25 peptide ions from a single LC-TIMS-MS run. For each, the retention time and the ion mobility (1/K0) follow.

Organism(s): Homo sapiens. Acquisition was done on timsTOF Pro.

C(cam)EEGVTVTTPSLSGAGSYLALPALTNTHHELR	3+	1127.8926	78.3	1.277
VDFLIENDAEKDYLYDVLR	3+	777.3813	91.3	0.933
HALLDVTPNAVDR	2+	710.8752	46.4	1.059
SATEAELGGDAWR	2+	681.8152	44.1	0.970
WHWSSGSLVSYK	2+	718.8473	53.1	0.986
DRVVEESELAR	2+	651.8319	29.7	0.944
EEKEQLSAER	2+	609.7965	13.9	0.891
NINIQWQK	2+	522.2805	44.0	0.851
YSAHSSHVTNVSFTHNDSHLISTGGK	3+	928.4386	33.3	1.133
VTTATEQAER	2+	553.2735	13.9	0.852
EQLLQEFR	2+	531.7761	51.7	0.880
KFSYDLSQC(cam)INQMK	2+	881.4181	56.6	1.104
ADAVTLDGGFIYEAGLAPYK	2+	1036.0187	86.0	1.319
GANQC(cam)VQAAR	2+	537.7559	9.7	0.839
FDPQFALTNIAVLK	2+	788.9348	90.0	1.068
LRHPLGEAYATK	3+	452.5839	21.4	0.817
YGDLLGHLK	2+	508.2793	43.1	0.882
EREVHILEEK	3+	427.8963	23.6	0.783
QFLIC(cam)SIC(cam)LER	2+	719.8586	73.8	1.002
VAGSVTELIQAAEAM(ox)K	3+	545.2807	71.7	0.814
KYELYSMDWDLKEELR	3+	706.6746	69.2	0.971
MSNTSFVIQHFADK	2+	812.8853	51.9	1.122
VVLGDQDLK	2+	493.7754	32.0	0.827
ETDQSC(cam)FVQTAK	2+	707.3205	30.3	1.016
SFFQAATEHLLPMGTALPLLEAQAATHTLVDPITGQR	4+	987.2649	105.6	1.010